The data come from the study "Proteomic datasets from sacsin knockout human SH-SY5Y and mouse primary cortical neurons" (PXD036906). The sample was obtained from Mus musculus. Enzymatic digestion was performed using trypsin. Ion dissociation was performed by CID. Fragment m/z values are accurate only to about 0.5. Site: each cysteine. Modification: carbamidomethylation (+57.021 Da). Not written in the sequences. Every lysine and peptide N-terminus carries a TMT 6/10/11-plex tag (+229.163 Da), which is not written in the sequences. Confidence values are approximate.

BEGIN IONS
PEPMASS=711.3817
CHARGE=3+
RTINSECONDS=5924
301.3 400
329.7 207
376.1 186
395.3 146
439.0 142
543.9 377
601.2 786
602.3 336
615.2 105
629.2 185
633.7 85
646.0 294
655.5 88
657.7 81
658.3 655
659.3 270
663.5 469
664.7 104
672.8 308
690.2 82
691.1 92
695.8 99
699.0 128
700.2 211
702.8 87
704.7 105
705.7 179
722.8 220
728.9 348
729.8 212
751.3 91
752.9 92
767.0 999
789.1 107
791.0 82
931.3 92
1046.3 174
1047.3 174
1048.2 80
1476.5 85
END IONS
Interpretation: LECWIDPLSMGPQK (99%)
Modifications: only the fixed ones; Calculated mass: 2131.1212 Da; Bond coverage: 9 of 13; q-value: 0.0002; From protein: Regulatory-associated protein of mTOR (Rptor, Q8K4Q0); Species: Mus musculus; Order not fixed by the main ion series: L1-C3, P7-L8, P12-Q13
Labelled peaks:
ion	m/z
y3++	301.3
y4++	329.7
y1	376.1
y5++	395.3
y8++	543.9
y3	601.2
y3 13C	602.3
b8++	629.2
y10++	657.7
y4	658.3
y4 13C	659.3
b9-H2O++	663.5
b9++	672.8
b10-H2O++	728.9
y11++	751.3
b5	931.3
b6	1046.3